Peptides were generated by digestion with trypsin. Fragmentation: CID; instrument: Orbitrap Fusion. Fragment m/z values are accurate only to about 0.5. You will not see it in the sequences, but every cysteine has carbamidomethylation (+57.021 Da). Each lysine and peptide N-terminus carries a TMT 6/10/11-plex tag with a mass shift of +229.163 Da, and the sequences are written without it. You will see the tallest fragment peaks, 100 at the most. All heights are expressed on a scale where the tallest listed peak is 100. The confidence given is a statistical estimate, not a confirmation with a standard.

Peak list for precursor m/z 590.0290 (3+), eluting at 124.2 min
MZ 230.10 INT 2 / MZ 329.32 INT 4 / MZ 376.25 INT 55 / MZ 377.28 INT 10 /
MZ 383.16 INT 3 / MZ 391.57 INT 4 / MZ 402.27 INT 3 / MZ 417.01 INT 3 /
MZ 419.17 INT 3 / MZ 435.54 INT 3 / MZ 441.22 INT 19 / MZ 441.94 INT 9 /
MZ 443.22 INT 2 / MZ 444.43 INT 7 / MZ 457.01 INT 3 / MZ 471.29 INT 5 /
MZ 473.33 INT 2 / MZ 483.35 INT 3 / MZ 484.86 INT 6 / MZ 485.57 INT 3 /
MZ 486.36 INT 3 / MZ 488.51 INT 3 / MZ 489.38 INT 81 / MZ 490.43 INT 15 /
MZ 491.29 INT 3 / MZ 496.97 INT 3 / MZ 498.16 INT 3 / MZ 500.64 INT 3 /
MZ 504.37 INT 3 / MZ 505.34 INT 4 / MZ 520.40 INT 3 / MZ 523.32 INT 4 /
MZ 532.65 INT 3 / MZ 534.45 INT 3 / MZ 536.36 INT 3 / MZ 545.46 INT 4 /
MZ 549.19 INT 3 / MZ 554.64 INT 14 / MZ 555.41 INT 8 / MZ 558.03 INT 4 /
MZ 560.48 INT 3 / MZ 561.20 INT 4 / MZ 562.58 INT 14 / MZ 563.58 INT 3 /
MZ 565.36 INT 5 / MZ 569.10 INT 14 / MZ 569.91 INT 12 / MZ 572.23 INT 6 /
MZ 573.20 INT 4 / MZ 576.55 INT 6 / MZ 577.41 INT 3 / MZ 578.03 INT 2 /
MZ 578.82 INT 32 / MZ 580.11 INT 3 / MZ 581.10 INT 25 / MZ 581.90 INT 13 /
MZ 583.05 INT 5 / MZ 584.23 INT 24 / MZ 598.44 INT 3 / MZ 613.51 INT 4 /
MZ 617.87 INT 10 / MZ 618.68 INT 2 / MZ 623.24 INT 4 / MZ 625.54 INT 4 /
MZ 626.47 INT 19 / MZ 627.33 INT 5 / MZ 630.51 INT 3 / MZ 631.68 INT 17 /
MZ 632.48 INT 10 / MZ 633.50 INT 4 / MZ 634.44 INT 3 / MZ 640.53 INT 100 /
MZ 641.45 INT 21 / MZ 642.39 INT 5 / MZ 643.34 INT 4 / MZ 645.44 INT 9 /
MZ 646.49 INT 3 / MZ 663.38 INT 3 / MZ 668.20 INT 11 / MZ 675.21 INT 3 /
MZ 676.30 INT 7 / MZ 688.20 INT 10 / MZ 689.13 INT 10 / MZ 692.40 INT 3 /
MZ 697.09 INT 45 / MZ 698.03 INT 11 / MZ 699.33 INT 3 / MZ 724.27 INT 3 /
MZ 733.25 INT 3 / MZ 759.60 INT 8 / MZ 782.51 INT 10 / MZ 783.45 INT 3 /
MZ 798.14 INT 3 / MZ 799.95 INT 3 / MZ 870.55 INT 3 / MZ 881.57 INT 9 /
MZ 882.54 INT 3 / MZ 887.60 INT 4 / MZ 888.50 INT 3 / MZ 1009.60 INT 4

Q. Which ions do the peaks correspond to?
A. y1 +K 376.25 | y2 +L 489.38 | y4 +GV 645.44 | y5 +N 759.60 | y6 +Q 887.60 | b1 +V 329.32 | b5 782.51 | b6 +V 881.57 | b6^2 441.22 | b7 +Q 1009.60 | b8^2 +N 562.58 | b10^2 +GV 640.53 | b11^2 +L 697.09 | b11-H2O^2 688.20 | p-H2O^3 584.23 | y1 isotope 377.28 | y2 isotope 490.43 | y4 isotope 646.49 | b5 isotope 783.45 | b6 isotope 882.54 | y6 isotope 888.50

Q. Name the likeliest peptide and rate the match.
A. VPELNVQNGVLK
Confidence: secure

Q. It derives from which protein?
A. Splicing factor 3B subunit 1 (SF3B1, O75533), residues 1138 to 1149.

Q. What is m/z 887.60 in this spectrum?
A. At m/z 887.60 the ion is y6, which denotes the last 6 residues (QNGVLK), charge 1+.

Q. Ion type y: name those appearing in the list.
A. y1, y2, y4, y5 and y6.

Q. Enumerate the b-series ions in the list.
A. b1, b5, b6, b7, b8, b10 and b11.